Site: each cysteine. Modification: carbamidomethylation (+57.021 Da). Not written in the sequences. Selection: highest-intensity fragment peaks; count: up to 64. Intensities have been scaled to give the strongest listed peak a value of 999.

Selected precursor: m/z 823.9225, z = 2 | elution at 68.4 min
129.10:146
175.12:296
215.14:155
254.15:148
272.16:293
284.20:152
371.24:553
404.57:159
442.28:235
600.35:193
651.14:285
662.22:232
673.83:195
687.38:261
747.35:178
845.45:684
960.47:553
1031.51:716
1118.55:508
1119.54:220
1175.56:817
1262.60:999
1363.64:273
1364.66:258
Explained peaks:
y1+: 175.12
y3+: 371.24
y4+: 442.28
y6+: 600.35
y9+: 845.45
y11+: 1031.51
y12+: 1118.55
y13+: 1175.56
y14+: 1262.60
y15+: 1363.64
b3+: 284.20
b8+: 687.38
b11+: 960.47
int(LT): 215.14
int(GLT-H2O): 254.15
int(GLT): 272.16
Top hit: LGLTSGSADGTSSAAPVR - 99%
Modified residues: none; Elemental formula: C67H115N21O27; Calculated monoisotopic mass: 1645.8271 Da; Error: +2.0 ppm; Intensity explained: 80%

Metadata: Sample conditions: organism: marine phytoplankton community (marine metagenome); material: seawater particulate biomass on GFF filter; setting: coastal Antarctic surface ocean, shipboard incubation; treatment: iron. enzyme=trypsin. The instrument used was Orbitrap Fusion.